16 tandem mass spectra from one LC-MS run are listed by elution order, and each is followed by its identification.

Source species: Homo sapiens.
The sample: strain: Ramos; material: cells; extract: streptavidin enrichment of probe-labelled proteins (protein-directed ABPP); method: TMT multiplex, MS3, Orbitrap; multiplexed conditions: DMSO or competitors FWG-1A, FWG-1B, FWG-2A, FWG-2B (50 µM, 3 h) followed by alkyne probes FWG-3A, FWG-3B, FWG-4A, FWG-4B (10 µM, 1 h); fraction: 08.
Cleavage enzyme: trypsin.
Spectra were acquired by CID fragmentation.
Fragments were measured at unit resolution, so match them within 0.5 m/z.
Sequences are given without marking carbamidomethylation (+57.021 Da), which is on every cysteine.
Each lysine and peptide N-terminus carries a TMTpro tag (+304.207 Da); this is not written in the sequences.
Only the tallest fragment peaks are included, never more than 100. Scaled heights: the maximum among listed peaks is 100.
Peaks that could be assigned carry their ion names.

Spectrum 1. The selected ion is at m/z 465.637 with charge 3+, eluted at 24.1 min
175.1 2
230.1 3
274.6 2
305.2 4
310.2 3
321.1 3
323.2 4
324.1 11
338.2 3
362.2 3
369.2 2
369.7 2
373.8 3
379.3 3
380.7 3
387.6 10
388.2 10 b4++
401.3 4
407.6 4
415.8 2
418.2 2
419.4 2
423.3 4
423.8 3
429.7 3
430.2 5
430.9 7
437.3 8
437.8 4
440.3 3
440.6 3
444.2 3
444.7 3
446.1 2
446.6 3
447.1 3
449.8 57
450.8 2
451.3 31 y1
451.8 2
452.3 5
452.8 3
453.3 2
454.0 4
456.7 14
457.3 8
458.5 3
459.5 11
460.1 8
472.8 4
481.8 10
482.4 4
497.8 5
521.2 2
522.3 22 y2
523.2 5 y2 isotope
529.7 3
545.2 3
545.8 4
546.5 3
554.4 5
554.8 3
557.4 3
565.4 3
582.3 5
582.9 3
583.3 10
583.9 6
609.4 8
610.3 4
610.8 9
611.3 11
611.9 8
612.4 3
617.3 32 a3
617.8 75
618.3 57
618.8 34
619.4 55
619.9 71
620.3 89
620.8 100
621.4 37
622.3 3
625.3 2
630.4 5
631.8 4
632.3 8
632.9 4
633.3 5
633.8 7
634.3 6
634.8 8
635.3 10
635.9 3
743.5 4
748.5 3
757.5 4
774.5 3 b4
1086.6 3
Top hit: RIAEVAK [good, 90%]
Mods: only the fixed ones | Formula: C50[13C]14H113N13[15N]4O16

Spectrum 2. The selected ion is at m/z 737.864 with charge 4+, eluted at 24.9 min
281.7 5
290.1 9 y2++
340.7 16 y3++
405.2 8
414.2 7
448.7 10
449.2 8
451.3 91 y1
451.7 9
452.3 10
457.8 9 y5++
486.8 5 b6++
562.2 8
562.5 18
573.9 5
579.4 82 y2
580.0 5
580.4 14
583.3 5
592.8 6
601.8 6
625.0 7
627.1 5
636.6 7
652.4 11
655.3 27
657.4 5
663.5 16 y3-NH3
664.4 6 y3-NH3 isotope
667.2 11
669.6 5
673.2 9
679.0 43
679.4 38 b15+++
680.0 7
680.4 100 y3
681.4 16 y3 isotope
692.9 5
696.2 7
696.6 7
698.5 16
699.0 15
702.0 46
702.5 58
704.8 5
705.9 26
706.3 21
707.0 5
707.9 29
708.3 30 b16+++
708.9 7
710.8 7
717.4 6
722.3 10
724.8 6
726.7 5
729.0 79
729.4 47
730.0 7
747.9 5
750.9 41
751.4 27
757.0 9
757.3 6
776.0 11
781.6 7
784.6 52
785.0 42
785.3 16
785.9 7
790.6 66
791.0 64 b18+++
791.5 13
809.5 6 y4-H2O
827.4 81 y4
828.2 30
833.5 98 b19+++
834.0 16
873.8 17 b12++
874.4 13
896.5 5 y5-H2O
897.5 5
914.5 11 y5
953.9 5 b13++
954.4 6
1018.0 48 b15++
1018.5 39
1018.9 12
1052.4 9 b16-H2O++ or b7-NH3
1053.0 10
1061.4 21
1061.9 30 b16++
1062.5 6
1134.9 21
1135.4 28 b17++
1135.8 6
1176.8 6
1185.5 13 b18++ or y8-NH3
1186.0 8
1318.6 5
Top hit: SHTGERPFQCNQCGASFTQK [firm, 99%]
Mods: only the fixed ones | Formula: C112[13C]14H196N34[15N]4O39S2

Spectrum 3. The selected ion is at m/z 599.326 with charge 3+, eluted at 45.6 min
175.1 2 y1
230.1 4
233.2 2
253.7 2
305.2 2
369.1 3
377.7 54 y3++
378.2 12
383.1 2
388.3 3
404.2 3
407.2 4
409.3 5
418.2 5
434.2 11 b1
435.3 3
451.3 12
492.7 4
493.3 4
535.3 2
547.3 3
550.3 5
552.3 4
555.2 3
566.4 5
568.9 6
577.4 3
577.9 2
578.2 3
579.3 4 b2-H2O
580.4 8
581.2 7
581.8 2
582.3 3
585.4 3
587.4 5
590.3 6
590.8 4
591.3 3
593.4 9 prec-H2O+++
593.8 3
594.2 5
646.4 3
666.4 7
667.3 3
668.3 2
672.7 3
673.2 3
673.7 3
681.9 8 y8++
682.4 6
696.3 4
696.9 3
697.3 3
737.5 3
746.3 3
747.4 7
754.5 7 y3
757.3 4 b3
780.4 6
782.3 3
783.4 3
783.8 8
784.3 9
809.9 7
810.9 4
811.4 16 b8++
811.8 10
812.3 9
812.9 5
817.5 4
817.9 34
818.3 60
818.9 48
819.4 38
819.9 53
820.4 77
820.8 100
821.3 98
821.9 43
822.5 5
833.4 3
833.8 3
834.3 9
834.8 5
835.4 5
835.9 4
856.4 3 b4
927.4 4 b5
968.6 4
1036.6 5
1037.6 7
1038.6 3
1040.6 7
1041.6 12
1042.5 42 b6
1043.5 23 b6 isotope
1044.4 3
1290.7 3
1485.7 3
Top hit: EYCVADFKR [good, 90%]
Mods: only the fixed ones | Formula: C68[13C]14H128N16[15N]4O22S

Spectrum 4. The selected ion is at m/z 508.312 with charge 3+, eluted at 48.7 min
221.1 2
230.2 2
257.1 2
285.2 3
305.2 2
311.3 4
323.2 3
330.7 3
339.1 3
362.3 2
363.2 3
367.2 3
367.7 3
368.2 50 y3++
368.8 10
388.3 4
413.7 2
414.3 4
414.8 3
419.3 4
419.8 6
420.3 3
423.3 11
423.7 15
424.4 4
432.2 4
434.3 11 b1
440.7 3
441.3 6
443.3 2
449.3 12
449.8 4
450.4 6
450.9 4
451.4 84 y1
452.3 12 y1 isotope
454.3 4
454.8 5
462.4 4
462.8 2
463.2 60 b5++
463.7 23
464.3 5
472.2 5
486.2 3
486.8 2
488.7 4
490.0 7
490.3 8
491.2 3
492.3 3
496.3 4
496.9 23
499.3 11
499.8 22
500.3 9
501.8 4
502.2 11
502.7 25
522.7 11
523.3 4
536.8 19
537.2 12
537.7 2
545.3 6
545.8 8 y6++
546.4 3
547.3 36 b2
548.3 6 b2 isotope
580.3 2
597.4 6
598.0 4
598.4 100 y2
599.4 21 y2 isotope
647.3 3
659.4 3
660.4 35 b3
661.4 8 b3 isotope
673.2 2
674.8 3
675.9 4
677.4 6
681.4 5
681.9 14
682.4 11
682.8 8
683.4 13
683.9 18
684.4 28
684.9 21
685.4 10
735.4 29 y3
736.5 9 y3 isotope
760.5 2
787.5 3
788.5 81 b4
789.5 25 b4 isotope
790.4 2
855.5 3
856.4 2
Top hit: EIIQHFK [firm, 99%]
Mods: only the fixed ones | Formula: C59[13C]14H117N13[15N]4O17

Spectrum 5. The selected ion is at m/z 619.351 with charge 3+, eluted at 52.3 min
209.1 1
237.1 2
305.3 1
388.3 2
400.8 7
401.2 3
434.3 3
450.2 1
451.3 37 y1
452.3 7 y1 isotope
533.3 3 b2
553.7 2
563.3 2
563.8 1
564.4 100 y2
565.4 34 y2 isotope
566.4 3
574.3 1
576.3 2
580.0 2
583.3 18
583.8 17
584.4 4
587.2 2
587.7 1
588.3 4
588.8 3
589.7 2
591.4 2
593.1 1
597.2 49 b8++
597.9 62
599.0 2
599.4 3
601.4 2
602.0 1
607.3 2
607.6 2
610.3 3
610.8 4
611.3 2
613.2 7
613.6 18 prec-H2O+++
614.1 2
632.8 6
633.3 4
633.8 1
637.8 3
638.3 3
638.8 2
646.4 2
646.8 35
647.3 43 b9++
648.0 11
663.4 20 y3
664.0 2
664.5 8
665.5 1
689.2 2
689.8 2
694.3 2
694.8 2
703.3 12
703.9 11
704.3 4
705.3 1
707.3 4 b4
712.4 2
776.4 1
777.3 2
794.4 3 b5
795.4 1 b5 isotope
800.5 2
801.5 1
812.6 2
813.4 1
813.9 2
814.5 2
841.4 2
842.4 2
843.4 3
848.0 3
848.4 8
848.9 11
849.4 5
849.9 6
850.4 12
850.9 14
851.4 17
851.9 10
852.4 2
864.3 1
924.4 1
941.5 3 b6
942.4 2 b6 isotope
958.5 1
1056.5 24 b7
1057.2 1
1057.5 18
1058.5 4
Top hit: EVSSSFDHVIK [firm, 99%]
Mods: only the fixed ones | Formula: C71[13C]14H136N16[15N]4O25

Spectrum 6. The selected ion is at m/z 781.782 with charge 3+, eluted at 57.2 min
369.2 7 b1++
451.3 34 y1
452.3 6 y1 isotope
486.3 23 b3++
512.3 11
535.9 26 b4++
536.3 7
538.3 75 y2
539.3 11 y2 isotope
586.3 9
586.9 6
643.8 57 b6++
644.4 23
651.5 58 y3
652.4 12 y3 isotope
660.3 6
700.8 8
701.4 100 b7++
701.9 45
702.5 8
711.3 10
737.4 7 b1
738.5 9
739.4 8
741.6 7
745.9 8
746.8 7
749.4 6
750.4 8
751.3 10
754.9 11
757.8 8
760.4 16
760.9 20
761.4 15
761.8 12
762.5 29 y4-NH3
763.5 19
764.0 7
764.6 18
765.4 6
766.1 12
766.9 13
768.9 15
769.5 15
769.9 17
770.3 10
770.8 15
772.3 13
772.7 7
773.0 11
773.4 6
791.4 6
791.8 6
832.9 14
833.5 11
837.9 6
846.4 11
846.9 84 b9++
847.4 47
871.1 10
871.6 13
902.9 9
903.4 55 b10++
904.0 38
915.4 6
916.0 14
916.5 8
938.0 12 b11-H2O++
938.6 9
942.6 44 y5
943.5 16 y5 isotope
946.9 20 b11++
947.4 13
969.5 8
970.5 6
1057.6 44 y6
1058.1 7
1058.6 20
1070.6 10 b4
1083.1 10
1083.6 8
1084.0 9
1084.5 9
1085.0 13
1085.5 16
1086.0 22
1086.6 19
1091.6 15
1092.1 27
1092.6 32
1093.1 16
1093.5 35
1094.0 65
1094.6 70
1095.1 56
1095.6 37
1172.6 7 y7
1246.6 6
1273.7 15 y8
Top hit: KYAVTDDYQLSK [firm, 99%]
Mods: only the fixed ones | Formula: C88[13C]21H174N18[15N]6O31

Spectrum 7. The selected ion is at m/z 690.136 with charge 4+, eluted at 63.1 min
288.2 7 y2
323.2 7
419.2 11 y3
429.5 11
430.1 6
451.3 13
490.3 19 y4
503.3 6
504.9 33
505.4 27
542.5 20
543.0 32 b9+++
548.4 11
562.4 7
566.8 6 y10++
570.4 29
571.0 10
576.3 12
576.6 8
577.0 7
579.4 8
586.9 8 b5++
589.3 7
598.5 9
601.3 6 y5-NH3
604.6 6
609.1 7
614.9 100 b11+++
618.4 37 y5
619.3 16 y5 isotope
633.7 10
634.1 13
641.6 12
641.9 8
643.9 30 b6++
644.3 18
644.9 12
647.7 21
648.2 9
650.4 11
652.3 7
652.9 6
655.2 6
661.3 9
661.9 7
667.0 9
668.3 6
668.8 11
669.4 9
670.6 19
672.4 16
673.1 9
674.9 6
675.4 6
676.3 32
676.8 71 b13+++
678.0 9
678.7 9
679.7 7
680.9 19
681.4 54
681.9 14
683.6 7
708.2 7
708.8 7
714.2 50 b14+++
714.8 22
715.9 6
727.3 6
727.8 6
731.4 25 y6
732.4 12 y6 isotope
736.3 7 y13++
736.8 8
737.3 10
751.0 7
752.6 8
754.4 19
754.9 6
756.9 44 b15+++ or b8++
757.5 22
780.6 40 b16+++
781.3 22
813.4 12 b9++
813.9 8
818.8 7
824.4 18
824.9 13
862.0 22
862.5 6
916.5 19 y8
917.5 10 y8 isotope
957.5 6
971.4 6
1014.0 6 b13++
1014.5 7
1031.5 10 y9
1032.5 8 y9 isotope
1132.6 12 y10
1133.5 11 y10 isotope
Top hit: KIHNANPELTDGQIQAMLR [firm, 99%]
Mods: only the fixed ones | Formula: C107[13C]14H203N31[15N]4O35S

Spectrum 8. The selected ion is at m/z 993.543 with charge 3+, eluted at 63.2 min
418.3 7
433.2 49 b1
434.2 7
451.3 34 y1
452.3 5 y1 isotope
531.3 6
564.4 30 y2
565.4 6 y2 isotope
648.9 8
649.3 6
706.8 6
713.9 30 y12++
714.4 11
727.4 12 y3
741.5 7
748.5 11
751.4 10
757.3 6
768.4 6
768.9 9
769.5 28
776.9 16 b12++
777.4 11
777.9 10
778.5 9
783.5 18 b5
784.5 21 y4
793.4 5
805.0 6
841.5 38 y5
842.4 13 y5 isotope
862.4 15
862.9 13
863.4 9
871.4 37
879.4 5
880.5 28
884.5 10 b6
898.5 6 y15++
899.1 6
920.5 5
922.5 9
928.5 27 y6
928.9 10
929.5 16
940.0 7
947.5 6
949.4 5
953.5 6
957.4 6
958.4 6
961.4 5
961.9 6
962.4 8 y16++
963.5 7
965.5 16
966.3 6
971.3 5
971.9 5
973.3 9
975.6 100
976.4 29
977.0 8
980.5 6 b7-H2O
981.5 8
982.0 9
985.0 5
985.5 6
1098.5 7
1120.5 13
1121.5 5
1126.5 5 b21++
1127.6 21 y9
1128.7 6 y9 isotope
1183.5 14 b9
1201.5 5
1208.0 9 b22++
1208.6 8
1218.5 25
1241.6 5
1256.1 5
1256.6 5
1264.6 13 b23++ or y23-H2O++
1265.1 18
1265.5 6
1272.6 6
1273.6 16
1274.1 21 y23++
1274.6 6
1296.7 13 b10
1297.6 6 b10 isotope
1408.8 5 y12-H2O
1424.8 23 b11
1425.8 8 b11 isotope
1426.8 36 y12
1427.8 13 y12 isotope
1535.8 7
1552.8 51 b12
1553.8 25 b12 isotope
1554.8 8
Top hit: QPGPVTNGQLQQPTTGAASGGYIK [firm, 99%]
Mods: only the fixed ones | Formula: C118[13C]14H214N32[15N]4O41

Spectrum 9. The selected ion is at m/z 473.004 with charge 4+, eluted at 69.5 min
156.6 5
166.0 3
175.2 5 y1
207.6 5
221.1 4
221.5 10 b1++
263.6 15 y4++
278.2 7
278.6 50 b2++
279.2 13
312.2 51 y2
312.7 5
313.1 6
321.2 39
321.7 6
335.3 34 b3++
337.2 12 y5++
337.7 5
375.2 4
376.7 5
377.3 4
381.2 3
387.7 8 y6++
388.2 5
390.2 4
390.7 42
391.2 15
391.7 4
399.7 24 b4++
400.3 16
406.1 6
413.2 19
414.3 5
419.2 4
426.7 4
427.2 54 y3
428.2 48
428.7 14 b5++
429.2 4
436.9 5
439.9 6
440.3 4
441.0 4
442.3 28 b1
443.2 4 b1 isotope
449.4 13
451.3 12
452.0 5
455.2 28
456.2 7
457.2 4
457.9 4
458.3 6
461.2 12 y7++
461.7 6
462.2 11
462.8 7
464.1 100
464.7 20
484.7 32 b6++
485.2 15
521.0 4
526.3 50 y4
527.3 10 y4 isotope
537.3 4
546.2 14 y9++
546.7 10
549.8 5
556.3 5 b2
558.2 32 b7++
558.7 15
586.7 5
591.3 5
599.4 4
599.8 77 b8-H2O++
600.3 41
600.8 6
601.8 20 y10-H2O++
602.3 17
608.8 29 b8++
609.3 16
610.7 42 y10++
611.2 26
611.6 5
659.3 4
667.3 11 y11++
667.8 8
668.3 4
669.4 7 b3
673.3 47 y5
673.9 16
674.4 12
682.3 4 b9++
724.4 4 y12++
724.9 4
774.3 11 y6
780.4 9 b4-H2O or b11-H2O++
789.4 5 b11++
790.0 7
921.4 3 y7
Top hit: HNIEGIFTFVDHR [firm, 99%]
Mods: only the fixed ones | Formula: C80[13C]7H130N22[15N]2O23

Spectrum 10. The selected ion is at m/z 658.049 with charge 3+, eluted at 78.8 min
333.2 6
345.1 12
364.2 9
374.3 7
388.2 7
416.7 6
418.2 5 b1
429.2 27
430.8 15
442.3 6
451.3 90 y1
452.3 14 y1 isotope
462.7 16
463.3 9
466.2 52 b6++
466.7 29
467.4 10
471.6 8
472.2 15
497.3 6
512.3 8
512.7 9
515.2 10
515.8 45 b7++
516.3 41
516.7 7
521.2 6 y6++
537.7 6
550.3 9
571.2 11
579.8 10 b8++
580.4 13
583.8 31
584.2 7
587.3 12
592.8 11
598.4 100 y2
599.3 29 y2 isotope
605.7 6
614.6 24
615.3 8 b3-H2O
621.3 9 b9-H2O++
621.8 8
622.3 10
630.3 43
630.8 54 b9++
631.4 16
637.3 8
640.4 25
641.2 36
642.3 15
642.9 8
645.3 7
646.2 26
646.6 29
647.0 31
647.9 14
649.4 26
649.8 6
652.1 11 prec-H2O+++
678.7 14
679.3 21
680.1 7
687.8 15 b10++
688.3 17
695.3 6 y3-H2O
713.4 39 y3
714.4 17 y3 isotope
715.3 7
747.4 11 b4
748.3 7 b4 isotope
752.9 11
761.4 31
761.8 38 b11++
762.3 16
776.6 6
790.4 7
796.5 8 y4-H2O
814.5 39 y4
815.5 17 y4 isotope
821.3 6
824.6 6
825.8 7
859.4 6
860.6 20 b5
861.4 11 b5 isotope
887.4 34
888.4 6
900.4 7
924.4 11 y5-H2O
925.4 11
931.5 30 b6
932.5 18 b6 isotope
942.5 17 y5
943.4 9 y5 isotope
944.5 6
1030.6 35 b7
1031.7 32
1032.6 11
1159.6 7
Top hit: LSQNIAVQTDFK [firm, 99%]
Mods: only the fixed ones | Formula: C76[13C]14H148N18[15N]4O26

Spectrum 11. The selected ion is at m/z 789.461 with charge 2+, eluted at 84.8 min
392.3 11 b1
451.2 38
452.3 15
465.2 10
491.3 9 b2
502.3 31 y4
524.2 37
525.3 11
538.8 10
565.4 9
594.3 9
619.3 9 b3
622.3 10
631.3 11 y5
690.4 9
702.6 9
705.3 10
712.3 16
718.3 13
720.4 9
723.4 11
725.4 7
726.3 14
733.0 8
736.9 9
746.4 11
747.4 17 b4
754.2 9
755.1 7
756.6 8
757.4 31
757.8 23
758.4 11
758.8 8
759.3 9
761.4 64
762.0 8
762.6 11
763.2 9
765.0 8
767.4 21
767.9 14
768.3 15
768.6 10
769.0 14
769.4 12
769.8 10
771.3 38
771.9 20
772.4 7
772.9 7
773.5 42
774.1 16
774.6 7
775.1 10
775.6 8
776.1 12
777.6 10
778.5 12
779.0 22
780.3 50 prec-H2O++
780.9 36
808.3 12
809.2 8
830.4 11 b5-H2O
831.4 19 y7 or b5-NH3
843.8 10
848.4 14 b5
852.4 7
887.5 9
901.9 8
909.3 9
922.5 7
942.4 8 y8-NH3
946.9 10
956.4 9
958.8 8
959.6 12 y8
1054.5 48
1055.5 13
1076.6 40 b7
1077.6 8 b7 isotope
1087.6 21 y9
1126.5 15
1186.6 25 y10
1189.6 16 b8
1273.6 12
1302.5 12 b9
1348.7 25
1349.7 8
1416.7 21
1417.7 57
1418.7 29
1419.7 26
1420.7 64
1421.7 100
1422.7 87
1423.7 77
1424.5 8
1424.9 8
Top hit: SVQQTVELLTR [firm, 99%]
Mods: only the fixed ones | Formula: C62[13C]7H121N17[15N]2O22

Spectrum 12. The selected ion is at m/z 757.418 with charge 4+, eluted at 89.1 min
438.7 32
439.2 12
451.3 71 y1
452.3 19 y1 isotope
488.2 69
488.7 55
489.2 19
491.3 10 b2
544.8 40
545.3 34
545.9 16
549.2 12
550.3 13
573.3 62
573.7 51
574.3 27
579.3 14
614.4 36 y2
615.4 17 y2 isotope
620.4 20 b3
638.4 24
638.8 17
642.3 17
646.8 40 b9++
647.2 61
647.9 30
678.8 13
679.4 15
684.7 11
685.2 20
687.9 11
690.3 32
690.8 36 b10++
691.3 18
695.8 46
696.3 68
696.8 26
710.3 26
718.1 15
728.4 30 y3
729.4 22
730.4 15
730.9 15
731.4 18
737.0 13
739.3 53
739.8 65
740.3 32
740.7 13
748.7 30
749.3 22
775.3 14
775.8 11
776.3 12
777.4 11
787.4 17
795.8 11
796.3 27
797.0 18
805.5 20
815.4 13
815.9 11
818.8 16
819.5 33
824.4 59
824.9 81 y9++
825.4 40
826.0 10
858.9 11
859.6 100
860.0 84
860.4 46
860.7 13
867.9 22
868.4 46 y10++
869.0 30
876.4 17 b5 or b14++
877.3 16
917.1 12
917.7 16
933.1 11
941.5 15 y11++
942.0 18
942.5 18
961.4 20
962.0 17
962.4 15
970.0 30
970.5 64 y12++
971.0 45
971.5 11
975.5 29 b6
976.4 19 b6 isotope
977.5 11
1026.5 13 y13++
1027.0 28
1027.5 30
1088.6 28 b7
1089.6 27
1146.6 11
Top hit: SVEQQVIGFSGLSDDKNYK [firm, 99%]
Mods: only the fixed ones | Formula: C116[13C]21H219N27[15N]6O42

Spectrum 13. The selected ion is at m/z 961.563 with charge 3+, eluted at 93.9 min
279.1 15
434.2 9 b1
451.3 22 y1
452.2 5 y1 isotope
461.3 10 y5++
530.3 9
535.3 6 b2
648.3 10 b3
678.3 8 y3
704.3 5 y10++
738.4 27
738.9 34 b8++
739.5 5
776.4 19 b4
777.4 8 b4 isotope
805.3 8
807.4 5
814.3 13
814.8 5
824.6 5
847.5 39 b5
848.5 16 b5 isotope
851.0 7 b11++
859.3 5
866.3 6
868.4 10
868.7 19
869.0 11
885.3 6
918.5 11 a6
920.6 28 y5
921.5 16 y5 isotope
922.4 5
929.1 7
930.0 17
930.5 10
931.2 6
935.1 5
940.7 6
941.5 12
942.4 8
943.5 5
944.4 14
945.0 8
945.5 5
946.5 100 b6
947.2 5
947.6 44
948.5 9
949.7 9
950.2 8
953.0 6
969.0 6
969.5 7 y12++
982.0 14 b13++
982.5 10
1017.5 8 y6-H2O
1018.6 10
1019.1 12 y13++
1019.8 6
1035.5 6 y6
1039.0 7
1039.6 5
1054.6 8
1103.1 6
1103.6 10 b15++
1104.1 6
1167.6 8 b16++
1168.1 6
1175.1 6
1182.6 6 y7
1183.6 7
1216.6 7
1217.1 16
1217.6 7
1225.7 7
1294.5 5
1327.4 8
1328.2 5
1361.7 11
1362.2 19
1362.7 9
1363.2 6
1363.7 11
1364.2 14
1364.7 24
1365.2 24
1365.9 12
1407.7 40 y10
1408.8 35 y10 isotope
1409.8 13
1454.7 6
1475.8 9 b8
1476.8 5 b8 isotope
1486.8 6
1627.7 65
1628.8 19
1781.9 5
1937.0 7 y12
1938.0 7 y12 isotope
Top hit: ETLQAVPKPGAFDLEQVK [firm, 99%]
Mods: only the fixed ones | Formula: C113[13C]21H219N25[15N]6O37

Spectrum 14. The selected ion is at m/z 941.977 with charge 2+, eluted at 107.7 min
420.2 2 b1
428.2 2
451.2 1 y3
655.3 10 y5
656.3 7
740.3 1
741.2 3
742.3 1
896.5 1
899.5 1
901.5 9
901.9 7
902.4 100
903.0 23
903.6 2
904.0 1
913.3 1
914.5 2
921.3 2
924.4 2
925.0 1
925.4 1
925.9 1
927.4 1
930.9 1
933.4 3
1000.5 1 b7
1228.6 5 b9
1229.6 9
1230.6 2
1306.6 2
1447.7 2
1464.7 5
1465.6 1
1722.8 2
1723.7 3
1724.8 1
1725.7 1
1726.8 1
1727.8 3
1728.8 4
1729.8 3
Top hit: DSATSFSLDFGYLR [good, 90%]
Mods: only the fixed ones | Formula: C79[13C]7H128N18[15N]2O27

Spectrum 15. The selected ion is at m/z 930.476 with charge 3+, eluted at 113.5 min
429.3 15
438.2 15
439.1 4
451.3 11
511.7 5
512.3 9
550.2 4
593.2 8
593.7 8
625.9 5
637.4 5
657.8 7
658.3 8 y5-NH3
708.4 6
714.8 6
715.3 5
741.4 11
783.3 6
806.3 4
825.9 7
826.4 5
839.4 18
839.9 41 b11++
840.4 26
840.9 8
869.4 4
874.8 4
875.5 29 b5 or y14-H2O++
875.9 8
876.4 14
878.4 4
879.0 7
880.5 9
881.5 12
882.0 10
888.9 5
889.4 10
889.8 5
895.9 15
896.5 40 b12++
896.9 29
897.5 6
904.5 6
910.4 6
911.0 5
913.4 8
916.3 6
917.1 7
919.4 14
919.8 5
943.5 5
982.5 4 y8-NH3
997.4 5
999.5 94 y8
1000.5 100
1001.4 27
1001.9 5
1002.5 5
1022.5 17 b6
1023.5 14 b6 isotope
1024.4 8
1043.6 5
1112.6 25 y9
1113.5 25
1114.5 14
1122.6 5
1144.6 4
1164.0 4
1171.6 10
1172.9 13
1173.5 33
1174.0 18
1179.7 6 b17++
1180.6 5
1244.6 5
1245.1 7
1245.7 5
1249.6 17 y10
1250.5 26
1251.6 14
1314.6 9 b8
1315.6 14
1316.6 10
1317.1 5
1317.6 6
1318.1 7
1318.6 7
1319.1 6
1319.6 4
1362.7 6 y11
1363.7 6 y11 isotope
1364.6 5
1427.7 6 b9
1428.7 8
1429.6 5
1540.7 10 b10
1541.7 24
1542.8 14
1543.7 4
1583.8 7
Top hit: EQQNAFYEILHLPNLNEEQR [firm, 99%]
Mods: only the fixed ones | Formula: C117[13C]7H190N32[15N]2O39

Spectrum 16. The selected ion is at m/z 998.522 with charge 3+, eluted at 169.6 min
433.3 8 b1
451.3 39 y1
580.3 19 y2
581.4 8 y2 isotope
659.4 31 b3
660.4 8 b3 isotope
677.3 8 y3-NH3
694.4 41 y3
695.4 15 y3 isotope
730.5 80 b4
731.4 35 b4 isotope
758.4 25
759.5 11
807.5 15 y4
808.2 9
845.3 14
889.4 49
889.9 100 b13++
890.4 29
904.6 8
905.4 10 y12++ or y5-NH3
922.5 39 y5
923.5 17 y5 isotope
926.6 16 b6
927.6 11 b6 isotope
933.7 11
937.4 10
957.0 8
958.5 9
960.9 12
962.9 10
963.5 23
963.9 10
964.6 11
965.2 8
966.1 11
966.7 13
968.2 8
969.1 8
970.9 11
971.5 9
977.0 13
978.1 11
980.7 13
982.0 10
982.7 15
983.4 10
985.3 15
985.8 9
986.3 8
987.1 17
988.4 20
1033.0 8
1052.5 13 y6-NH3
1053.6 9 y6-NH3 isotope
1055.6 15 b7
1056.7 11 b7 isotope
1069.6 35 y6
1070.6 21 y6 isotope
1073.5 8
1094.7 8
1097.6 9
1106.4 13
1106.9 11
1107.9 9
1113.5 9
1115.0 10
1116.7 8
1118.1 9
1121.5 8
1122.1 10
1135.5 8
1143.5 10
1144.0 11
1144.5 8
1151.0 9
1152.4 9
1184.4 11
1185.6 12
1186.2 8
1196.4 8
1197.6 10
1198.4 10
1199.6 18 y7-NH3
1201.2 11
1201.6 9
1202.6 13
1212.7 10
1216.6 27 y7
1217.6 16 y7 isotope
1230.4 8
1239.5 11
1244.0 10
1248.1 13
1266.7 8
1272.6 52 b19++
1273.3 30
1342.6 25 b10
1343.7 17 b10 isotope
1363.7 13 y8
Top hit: QILAPVEESACQFFFDLNEK [firm, 99%]
Mods: only the fixed ones | Formula: C124[13C]14H211N27[15N]4O40S